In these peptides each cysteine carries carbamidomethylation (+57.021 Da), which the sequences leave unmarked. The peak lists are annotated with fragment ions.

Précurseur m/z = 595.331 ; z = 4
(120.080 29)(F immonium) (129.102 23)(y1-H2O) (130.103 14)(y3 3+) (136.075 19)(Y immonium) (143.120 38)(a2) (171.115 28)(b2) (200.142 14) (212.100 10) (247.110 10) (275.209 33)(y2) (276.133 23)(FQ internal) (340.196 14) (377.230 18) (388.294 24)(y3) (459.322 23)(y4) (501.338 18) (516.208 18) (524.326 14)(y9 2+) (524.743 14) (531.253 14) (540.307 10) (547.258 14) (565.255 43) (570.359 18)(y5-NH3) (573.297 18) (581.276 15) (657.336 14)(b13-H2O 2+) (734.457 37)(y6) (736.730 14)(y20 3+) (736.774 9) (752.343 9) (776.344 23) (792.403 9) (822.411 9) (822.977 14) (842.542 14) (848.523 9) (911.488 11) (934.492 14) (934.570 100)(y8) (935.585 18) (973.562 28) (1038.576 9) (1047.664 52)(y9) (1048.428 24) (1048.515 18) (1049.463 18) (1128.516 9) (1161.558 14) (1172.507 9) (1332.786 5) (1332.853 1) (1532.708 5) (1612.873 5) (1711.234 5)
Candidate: AVTGYKDPNTGNIISLFQALKK - 90%
Formula: C108H176N28O32
Monoisotopic mass: 2377.3005 Da
Matched intensity: 49%
Observed mass: 2377.295 Da
Order taken from the database: A1-V2, T3-I13, S15-L16, F17-Q18

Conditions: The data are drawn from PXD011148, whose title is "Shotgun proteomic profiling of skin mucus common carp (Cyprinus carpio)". Organism(s): Cyprinus carpio. Sample details: material: skin mucus; treatment: non-exposed control; group: non-exposed control. The enzyme used for digestion was trypsin. Analysis was carried out on TripleTOF 5600.